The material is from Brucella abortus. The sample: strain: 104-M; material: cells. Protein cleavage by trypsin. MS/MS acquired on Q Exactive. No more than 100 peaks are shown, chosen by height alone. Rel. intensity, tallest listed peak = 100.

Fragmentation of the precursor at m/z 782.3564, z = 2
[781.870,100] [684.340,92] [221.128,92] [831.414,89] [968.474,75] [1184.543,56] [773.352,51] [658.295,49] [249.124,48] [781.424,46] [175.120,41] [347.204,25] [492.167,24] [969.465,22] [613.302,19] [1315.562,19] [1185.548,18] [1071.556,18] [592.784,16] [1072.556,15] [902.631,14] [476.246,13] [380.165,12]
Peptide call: TFMSEHFAHETAR, probability 0.99
PTMs: none; Elemental formula: C68H98N20O21S; Calculated mass: 1562.6936 Da; Matched intensity: 73%; Backbone bonds with an ion: 9 of 12; Taxon: Brucella abortus; Measured neutral mass: 1562.698 Da; Order not shown by the fragments: T1-F2, S4-E5, T11-A12
Annotated peaks: 684.340 -> y(6) | 221.128 -> a(2) | 831.414 -> y(7) | 968.474 -> y(8) | 1184.543 -> y(10) | 773.352 -> p-18(2+) | 658.295 -> y(11)(2+) | 249.124 -> b(2) | 175.120 -> y(1) | 347.204 -> y(3) | 613.302 -> y(5) | 1185.548 -> y(10) 13C | 592.784 -> y(10)(2+) | 476.246 -> y(4) | 380.165 -> b(3)